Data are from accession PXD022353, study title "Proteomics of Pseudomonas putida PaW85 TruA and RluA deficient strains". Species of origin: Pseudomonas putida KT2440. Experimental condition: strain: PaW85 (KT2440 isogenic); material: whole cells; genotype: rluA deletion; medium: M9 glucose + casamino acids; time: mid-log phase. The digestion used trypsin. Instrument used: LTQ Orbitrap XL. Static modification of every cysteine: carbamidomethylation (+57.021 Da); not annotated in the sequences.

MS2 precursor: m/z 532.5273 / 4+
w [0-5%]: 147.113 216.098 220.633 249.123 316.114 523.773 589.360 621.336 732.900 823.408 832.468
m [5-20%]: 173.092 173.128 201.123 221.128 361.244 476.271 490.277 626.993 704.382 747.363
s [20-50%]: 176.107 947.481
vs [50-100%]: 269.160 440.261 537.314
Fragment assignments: {"147.113": "y_1 +K", "361.244": "y_3 +TL", "476.271": "y_4 +N(+0.98)", "589.360": "y_5 +L", "704.382": "y_6 +D", "490.277": "y_8²⁺ +FK", "732.900": "y_12²⁺", "626.993": "y_16³⁺", "249.123": "b_2 +FT", "221.128": "a_2"}
Putative peptide: FTAEDVKEIDFKDLN(+0.98)TLK, 99%
Molecular formula: C96H151N21O33
Calculated mass: 2126.0783 Da
Bonds covered: 8 of 17
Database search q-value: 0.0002
Protein: Small ribosomal subunit protein bS18 (rpsR, Q88DE9)
Residues: 13-30
Measured neutral mass: 2126.080 Da